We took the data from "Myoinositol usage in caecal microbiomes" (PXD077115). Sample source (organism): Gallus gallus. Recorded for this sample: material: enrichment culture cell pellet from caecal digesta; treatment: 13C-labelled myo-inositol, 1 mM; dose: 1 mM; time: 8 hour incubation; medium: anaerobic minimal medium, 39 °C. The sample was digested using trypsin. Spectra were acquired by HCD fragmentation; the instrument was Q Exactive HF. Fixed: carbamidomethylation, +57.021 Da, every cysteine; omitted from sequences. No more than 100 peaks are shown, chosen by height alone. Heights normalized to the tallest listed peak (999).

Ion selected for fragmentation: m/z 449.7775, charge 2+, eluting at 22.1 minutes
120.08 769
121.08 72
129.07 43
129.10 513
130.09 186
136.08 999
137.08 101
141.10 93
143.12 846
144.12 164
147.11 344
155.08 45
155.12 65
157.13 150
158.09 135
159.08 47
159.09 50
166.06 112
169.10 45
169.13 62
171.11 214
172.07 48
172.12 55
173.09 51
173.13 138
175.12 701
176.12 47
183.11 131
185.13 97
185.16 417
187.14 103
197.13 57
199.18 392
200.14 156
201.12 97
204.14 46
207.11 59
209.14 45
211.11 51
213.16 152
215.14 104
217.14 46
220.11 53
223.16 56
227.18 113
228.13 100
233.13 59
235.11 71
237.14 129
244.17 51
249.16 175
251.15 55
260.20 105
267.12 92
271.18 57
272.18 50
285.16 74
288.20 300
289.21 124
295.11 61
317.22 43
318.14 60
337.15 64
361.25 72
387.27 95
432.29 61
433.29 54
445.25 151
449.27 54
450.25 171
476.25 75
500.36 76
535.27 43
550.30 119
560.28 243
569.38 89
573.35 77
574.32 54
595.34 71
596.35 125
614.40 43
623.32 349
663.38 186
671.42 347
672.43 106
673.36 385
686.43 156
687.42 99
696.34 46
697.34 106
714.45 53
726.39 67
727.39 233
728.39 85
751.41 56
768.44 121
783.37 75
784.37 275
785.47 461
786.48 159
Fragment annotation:
| m/z | ion |
|---|---|
| 175.12 | y1 |
| 288.20 | y2 |
| 387.27 | y3 |
| 500.36 | y4 |
| 614.40 | y5 |
| 671.42 | y6 |
| 785.47 | y7 |
| 228.13 | b2 |
| 285.16 | b3 |
| 158.09 | y1-NH3 |
| 271.18 | y2-NH3 |
| 768.44 | y7-NH3 |
| 211.11 | b2-NH3 |
| 200.14 | a2 |
| 176.12 | y1 13C |
| 289.21 | y2 13C |
| 672.43 | y6 13C |
| 786.48 | y7 13C |
Suggested sequence: INGNLVIR
Conf.: secure
Formula: C39H71N13O11 | Monoisotopic mass: 897.5396 Da | Mass error: +0.9 ppm | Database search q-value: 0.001 | Protein match: NADH-cytochrome b5 reductase 2 (CYB5R2, Q5ZHX7) | Residues: 88-95 | Neutral mass: 897.540 Da